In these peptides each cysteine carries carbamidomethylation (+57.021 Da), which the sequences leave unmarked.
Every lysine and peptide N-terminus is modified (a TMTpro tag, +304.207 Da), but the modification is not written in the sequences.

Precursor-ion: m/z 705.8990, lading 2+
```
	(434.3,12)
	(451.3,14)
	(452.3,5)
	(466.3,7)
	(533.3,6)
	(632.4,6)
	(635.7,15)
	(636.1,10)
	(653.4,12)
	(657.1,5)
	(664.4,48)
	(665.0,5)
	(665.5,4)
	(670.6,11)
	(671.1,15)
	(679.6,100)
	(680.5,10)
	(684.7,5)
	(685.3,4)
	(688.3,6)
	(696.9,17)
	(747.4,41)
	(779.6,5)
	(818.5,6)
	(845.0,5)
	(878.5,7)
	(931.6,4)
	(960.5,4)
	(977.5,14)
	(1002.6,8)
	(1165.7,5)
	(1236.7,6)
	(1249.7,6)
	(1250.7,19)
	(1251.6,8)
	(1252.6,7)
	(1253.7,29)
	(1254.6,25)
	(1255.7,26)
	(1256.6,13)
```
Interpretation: EVVDALAYAR (confidence 99%)
PTMs: only the fixed ones
Molecular formula: C57[13C]7H104N14[15N]2O19
Protein: Transcriptional regulator, ArsR family (KY5_3265c, A0A291Q9X4)
Protein positions: 190-199
Organism: Streptomyces formicae
Measured neutral mass: 1409.783 Da
Identified fragments:
434.3	b1
533.3	b2
632.4	b3
664.4	y6
696.9	precursor-H2O++
747.4	b4
779.6	y7
818.5	b5
878.5	y8
931.6	b6
960.5	y9-NH3
977.5	y9
1002.6	b7
1165.7	b8
1236.7	b9

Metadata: Organism of origin: Streptomyces formicae. Experimental condition: material: whole-cell biomass; medium: SFM agar; time: 5 days growth. The digesting enzyme was trypsin. Instrument = Orbitrap Eclipse; fragmentation = CID. Fragment masses are of low resolution, good to about 0.5 m/z.